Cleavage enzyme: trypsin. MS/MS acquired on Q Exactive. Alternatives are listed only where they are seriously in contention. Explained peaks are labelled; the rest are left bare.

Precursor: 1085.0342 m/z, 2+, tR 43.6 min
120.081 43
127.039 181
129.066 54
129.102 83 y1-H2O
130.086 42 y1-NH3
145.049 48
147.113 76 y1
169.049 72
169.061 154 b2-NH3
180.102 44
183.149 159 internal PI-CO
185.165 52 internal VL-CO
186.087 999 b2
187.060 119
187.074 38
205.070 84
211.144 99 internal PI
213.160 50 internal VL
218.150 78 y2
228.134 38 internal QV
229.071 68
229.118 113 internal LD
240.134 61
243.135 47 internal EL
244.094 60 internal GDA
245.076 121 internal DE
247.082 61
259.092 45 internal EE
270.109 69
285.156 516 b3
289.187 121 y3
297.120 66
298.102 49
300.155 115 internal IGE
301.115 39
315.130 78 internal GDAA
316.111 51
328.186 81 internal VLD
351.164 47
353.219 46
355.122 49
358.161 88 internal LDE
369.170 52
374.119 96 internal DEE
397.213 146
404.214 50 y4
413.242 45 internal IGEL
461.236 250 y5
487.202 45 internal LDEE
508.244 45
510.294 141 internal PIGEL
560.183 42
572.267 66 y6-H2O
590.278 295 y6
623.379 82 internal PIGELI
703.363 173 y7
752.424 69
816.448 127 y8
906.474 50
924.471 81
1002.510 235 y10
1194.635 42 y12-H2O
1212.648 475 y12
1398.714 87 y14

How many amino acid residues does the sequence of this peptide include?
21 amino acid residues.

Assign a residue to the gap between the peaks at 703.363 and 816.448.
They sit 113.085 apart, and that matches leucine or isoleucine (L/I) (residue mass 113.084).

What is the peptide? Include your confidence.
GQVLDEEGEPIGELIEGDAAK [high]

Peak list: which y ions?
y1, y2, y3, y4, y5, y6, y7, y8, y10, y12 and y14.

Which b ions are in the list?
b2 and b3.

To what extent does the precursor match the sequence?
With a calculated m/z of 1085.0315, the error comes to +2.5 ppm.

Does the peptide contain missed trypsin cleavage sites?
The peptide contains none.